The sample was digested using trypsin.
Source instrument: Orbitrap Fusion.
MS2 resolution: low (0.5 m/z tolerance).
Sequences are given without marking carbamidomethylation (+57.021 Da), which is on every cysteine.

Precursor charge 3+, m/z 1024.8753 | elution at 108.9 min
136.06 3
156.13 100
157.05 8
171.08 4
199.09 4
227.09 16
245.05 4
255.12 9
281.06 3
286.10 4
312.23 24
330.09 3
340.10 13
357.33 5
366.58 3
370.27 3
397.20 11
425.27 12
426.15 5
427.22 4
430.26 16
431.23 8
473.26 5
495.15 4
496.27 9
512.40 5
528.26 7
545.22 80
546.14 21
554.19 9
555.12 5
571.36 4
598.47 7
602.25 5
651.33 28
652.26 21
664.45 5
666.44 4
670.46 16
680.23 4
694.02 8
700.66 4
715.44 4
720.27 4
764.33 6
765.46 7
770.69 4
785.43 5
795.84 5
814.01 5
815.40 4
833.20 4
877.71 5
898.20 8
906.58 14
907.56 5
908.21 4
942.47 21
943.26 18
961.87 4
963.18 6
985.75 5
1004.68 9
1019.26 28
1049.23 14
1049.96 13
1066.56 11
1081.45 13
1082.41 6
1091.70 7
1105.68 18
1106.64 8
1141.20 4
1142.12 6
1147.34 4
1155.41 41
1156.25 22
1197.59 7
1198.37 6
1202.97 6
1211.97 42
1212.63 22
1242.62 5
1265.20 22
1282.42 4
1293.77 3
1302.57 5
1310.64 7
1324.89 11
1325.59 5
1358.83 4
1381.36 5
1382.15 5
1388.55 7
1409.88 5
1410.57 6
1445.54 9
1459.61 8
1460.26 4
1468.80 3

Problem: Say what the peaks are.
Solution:
m/z 156.13: y1
m/z 255.12: y2
m/z 312.23: y3
m/z 425.27: y4
m/z 430.26: b4
m/z 528.26: b5-NH3
m/z 545.22: b5
m/z 546.14: b5 13C
m/z 651.33: y6
m/z 906.58: b17 2+
m/z 942.47: b9
m/z 963.18: b18 2+
m/z 1004.68: b19-H2O 2+
m/z 1019.26: precursor-H2O 3+
m/z 1049.23: b20 2+
m/z 1066.56: y20 2+
m/z 1105.68: b21 2+
m/z 1155.41: b22 2+
m/z 1211.97: b23 2+
m/z 1302.57: b12
m/z 1324.89: b25 2+
m/z 1381.36: b26 2+
m/z 1409.88: b27 2+
m/z 1459.61: b28 2+

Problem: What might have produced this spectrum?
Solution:
1. TRGDDPNADGFRPLIGELTALVLPELGVH	almost certain